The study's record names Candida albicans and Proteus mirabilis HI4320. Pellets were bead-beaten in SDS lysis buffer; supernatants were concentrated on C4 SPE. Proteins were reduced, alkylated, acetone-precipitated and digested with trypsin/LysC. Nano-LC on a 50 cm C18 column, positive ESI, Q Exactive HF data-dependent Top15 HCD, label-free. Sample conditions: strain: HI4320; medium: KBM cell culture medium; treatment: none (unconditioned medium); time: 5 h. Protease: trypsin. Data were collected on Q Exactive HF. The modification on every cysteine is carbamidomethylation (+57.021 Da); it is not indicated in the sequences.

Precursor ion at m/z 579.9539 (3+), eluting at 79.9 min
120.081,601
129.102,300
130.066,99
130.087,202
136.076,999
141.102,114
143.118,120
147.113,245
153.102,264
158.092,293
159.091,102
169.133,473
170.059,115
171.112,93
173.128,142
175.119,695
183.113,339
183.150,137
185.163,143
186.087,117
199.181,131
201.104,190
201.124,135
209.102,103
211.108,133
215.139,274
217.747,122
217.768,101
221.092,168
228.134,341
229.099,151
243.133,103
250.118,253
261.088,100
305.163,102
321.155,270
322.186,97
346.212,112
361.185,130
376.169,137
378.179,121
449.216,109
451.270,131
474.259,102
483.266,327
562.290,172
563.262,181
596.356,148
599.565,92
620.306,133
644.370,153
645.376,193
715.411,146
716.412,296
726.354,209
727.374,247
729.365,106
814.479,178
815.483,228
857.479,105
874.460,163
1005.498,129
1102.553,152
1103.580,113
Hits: {"INYGSTPMFMIHAQK": "confident"}
Modified residues: none
Calculated monoisotopic mass: 1736.8378 Da
Precursor error: +1.2 ppm
Bonds covered: 8 of 14
Neutral mass: 1736.840 Da
Order not fixed by the main ion series: I1-N2, Y3-T6, F9-M10, A13-Q14
Fragment matches:
mz,ion
136.076,Y immonium
120.081,F immonium
228.134,b_2
483.266,y_4
129.102,y_1-H2O
147.113,y_1
130.087,y_1-NH3
874.460,y_7
1102.553,y_9
596.356,y_5
376.169,internal PMF
211.108,b_2-NH3
1005.498,y_8
346.212,y_3
322.186,internal IHA